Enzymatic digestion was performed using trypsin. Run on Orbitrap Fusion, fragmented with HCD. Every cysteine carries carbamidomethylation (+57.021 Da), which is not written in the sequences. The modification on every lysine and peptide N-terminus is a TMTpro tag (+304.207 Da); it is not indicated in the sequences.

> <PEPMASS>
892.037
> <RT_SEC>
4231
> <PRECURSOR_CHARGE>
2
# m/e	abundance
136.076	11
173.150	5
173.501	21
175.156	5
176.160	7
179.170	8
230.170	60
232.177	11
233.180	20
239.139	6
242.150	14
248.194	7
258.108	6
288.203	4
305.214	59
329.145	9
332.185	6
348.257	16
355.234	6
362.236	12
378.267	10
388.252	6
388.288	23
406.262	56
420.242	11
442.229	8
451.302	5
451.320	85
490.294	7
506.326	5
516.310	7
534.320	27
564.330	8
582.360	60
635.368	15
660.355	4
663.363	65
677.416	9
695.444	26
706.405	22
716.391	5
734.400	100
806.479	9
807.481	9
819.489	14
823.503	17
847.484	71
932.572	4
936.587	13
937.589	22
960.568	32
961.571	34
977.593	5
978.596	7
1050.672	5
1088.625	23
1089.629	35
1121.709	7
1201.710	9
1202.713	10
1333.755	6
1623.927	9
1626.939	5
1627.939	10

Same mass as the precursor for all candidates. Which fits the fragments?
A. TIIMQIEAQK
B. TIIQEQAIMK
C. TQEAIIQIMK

Candidate C: TQEAIIQIMK. Compare the matched b and y ions: 2 for A, 6 for B and 13 for C.

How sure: high, 99%
Interpreted peaks:
451.320,y1
582.360,y2
695.444,y3
823.503,y4
936.587,y5
406.262,b1
534.320,b2
663.363,b3
734.400,b4
847.484,b5
960.568,b6
1088.625,b7
1201.710,b8
806.479,y4-NH3
516.310,b2-H2O
716.391,b4-H2O
378.267,a1
506.326,a2
635.368,a3
706.405,a4
819.489,a5
932.572,a6
242.150,int. IQ
258.108,int. QE
329.145,int. QEA
355.234,int. IIQ
442.229,int. QEAI
305.214,intact tag
807.481,y4-NH3 isotope
961.571,b6 isotope
1202.713,b8 isotope